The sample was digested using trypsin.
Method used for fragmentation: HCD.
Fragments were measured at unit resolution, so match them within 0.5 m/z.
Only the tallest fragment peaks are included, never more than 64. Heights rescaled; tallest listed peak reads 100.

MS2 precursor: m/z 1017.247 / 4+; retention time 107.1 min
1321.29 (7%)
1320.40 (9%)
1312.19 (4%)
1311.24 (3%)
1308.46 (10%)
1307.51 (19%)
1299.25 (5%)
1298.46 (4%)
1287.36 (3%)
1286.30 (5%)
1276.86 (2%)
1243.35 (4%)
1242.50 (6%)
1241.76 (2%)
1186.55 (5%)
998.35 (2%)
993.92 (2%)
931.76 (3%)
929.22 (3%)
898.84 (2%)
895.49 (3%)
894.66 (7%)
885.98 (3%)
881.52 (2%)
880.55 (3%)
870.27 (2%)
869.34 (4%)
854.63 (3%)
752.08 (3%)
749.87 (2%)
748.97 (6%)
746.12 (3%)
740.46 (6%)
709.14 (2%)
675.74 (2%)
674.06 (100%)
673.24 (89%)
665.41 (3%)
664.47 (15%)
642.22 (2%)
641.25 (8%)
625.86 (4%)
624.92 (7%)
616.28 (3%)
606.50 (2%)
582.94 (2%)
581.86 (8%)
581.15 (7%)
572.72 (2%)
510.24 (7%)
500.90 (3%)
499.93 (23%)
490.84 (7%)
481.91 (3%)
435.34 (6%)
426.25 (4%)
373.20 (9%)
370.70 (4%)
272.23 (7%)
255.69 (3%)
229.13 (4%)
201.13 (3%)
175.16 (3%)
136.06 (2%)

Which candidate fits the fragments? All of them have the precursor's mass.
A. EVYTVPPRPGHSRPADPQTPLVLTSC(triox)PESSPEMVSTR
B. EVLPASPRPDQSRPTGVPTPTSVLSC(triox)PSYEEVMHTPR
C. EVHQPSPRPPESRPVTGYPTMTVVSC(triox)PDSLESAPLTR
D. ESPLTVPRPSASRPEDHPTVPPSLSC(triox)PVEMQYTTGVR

Answer: B
Match counts for b and y ions: 8 for A, 22 for B, 7 for C and 4 for D.

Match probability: 0.85
Labelled peaks:
| m/z | ion |
|---|---|
| 136.06 | imm. Y |
| 175.16 | y(1) |
| 201.13 | a(2) |
| 229.13 | b(2) |
| 272.23 | y(2) |
| 370.70 | y(6)^2 |
| 373.20 | y(3) |
| 499.93 | y(8)^2 |
| 641.25 | y(5) |
| 642.22 | y(5) 13C |
| 664.47 | y(11)-18^2 |
| 673.24 | y(11)^2 |
| 740.46 | y(6) |
| 869.34 | y(7) |
| 870.27 | y(7) 13C |
| 998.35 | y(8) |